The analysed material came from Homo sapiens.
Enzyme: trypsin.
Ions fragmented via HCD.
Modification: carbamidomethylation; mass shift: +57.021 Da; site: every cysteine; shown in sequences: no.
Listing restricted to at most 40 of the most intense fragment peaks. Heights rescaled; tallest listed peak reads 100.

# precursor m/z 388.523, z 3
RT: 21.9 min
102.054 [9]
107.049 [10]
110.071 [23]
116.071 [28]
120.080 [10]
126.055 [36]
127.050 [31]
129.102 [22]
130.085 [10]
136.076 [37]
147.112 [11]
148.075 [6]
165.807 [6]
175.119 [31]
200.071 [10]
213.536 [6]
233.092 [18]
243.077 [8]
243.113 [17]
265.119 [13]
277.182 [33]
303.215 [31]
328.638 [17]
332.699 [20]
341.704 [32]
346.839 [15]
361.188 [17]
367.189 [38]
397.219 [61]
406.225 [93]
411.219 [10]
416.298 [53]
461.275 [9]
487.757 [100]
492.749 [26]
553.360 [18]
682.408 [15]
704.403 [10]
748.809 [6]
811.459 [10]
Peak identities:
y1	175.119
y2	303.215
y3	416.298
y4	553.360
y4^2	277.182
y5	682.408
y5^2	341.704
y6^2	406.225
y7^2	487.757
y5-18^2	332.699
y6-18^2	397.219
p-64^3	367.189
imm(E)	102.054
imm(H)	110.071
imm(Y)	136.076
Sequence: [Acetyl]-M[Oxidation]YEEHLKR (prob. 0.99)
Chemical formula: C50H78N14O16S
Backbone bonds with an ion: 7 of 7
Source protein: Enhancer of rudimentary homolog (ERH, P84090)
Position in protein: 35-42
Organism: Homo sapiens